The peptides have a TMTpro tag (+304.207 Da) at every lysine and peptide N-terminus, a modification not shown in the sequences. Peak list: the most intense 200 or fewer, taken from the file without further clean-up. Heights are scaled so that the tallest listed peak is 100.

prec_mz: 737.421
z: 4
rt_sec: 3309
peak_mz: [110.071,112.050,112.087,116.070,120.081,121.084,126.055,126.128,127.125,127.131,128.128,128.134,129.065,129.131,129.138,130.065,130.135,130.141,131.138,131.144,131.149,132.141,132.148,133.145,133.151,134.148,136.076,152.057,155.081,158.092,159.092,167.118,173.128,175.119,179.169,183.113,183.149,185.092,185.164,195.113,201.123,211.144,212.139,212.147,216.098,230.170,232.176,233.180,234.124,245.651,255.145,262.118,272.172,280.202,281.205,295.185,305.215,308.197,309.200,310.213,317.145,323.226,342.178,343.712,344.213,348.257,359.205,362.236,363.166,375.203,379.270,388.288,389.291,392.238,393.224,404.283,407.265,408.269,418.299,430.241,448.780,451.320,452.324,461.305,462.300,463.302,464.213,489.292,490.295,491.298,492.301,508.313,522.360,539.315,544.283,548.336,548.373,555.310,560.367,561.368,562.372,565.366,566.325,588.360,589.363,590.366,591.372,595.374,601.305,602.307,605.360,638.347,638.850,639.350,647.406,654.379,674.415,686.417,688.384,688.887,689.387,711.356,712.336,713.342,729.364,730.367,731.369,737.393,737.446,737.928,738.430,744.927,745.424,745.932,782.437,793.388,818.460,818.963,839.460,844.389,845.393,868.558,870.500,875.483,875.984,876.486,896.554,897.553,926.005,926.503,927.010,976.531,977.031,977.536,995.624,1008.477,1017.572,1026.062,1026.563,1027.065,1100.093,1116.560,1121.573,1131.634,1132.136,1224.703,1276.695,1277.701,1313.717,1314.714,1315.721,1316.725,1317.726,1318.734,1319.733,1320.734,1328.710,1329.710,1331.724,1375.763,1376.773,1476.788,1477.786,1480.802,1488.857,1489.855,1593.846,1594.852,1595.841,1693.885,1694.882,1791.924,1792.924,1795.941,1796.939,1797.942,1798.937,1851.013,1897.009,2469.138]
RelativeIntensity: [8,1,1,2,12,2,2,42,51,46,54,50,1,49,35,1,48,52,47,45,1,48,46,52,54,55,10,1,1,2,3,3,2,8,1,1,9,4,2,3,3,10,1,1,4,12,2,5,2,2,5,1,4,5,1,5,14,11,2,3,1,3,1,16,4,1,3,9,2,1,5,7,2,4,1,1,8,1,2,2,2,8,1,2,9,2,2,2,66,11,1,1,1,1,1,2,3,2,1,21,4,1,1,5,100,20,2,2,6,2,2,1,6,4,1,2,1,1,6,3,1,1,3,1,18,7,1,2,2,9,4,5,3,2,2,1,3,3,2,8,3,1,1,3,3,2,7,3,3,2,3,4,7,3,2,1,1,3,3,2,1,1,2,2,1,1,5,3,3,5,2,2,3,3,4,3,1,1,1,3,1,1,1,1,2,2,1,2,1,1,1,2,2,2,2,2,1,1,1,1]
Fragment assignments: 175.119: y(1) +R, 272.172: y(2) +P, 359.205: y(3) +S, 430.241: y(4) +A, 544.283: y(5) +N, 601.305: y(6) +G, 729.364: y(7) +Q, 844.389: y(8) +D, 1276.695: y(9) +K, 638.850: y(9)²⁺, 1375.763: y(10) +V, 688.384: y(10)²⁺, 1488.857: y(11) +L, 744.927: y(11)²⁺, 818.460: y(12)²⁺ +F, 875.483: y(13)²⁺ +N, 1851.013: y(14) +T, 926.005: y(14)²⁺, 976.531: y(15)²⁺ +T, 1026.062: y(16)²⁺ +V, 362.236: b(1) +G, 490.295: b(2) +Q, 589.363: b(3) +V, 686.417: b(4) +P, 896.554: b(6) +PL, 995.624: b(7) +V, 158.092: y(1)-NH3, 255.145: y(2)-NH3, 342.178: y(3)-NH3, 711.356: y(7)-H2O, 712.336: y(7)-NH3, 462.300: a(2), 561.368: a(3), 868.558: a(6), 167.118: int PP-CO, 173.128: int VT-CO, 183.113: int VT-H2O, 183.149: int PL-CO, 185.092: int SP, 195.113: int PP, 201.123: int VT, 211.144: int PL, 216.098: int TN, 234.124: int NF-CO, 262.118: int NF, 308.197: int PPL, 310.213: int PLV, 317.145: int TTN, 363.166: int TNF, 375.203: int NFL, 407.265: int VPPL, 464.213: int TTNF, 508.313: int PPLVT, 548.336: int KD, 647.406: int VKD, 112.087: Imm-R-NH3, 120.081: Imm-F, 305.215: cleaved tag, 126.128: reporter, 127.125: reporter, 127.131: reporter, 128.128: reporter, 128.134: reporter, 129.131: reporter, 129.138: reporter, 130.135: reporter, 130.141: reporter, 131.138: reporter, 131.144: reporter, 131.149: reporter, 132.141: reporter, 132.148: reporter, 133.145: reporter, 133.151: reporter, 134.148: reporter, 121.084: Imm-F isotope, 212.147: int PL isotope, 309.200: int PPL isotope, 408.269: int VPPL isotope, 463.302: a(2) isotope, 491.298: b(2) isotope, 492.301: b(2) 2nd isotope, 562.372: a(3) isotope, 590.366: b(3) isotope, 591.372: b(3) 2nd isotope, 602.307: y(6) isotope, 639.350: y(9)²⁺ isotope, 688.887: y(10)²⁺ isotope, 689.387: y(10)²⁺ 2nd isotope, 713.342: y(7)-NH3 isotope, 730.367: y(7) isotope, 731.369: y(7) 2nd isotope, 745.424: y(11)²⁺ isotope, 745.932: y(11)²⁺ 2nd isotope, 818.963: y(12)²⁺ isotope, 845.393: y(8) isotope, 875.984: y(13)²⁺ isotope, 876.486: y(13)²⁺ 2nd isotope, 897.553: b(6) isotope, 926.503: y(14)²⁺ isotope, 927.010: y(14)²⁺ 2nd isotope, 977.031: y(15)²⁺ isotope, 977.536: y(15)²⁺ 2nd isotope, 1026.563: y(16)²⁺ isotope, 1027.065: y(16)²⁺ 2nd isotope, 1277.701: y(9) isotope, 1376.773: y(10) isotope, 1489.855: y(11) isotope
Peptide call: GQVPPLVTTNFLVKDQGNASPR - 0.99
PTMs: only the fixed ones
Explained intensity: 85%
Cleavages seen: 20 of 21
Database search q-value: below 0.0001
Source protein: Protein transport protein Sec24C (SEC24C, P53992)
Taxon: Homo sapiens

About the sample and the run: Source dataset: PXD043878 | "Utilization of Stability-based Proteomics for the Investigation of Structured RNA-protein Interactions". Sample from Homo sapiens. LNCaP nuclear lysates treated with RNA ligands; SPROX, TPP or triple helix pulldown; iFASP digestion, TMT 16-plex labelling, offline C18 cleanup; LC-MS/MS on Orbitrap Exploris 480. Experimental condition: strain: LNCaP; material: nuclear lysate. The protein sample was treated with trypsin for digestion. Run on Orbitrap Exploris 480, fragmented with HCD.